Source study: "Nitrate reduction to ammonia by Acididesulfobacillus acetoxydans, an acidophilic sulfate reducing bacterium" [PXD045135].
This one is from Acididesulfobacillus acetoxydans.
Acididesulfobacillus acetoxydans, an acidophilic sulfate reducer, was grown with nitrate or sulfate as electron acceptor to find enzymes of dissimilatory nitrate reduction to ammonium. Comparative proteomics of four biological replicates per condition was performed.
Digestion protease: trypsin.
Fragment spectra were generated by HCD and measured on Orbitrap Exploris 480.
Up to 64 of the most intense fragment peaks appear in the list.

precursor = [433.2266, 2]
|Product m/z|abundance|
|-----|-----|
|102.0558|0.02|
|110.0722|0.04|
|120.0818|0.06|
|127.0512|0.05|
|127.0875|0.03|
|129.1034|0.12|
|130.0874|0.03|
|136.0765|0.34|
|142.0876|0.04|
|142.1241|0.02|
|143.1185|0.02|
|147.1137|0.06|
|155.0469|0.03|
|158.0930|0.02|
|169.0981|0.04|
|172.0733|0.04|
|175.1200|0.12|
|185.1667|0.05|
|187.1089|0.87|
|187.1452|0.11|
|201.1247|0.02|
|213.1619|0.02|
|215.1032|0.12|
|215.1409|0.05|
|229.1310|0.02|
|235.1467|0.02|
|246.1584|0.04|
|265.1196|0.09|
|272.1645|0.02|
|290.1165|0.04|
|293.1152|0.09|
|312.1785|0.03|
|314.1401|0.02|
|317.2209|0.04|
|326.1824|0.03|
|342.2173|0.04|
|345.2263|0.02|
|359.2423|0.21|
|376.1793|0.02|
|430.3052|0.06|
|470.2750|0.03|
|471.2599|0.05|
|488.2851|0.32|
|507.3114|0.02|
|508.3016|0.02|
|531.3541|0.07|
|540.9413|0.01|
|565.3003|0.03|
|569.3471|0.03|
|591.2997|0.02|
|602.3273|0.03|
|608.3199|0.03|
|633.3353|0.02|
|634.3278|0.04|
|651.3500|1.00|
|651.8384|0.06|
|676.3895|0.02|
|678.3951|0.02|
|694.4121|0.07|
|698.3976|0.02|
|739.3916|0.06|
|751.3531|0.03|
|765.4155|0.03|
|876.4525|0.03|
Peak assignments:
y1 +R: 175.1200
y2 +A: 246.1584
y3 +L: 359.2423
y4 +E: 488.2851
y5 +Y: 651.3500
y5++: 326.1824
b2 +DV: 215.1032
y1-NH3: 158.0930
y2-NH3: 229.1310
y3-NH3: 342.2173
y4-H2O: 470.2750
y4-NH3: 471.2599
y5-H2O: 633.3353
y5-NH3: 634.3278
a2: 187.1089
int. YE-CO: 265.1196
int. YE: 293.1152
imm(E): 102.0558
imm(Y): 136.0765
Top candidate: DVYELAR (prob. 99%)
Modified residues: none
Elemental formula: C38H60N10O13
Precursor mass error: +5.2 ppm
Intensity explained: 67%
Bonds covered: 5 of 6
Source protein: Glutamate dehydrogenase (DEACI_1470, A0A8S0W862)
Protein positions: 387-393
Species: Acididesulfobacillus acetoxydans
Precursor neutral mass: 864.439 Da
Residues whose order the peaks leave open: D1-V2
Further peaks fit a co-eluting peptide: VITLSPELHHEQIGR, 4+, precursor 432.99. Ions: b2 213.1619, y3 345.2263, y5 602.3273, y6 739.3916, y7 876.4525